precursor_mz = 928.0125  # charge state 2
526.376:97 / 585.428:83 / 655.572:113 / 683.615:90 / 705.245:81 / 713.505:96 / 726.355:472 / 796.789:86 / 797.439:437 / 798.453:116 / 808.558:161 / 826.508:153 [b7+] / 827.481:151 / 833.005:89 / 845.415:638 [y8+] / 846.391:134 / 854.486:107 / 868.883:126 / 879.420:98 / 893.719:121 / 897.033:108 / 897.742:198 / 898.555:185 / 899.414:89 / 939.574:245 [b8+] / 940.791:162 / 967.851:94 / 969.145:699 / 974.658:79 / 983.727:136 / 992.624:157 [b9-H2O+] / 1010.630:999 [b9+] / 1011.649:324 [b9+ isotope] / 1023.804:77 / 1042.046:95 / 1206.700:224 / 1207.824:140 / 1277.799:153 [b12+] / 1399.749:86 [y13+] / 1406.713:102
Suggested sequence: [Acetyl]-ATLKEKLIAPVAEEEAT (likely)

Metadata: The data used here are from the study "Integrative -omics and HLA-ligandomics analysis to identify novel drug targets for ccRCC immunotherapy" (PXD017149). Species: Homo sapiens. Experimental condition: material: tumor tissue; clinical group: clear cell renal cell carcinoma; extract: HLA class II peptides (Tü39 and L243 immunoprecipitation). Digestion: none; peptides measured without protease treatment. Fragment spectra were generated by CID and measured on LTQ Orbitrap.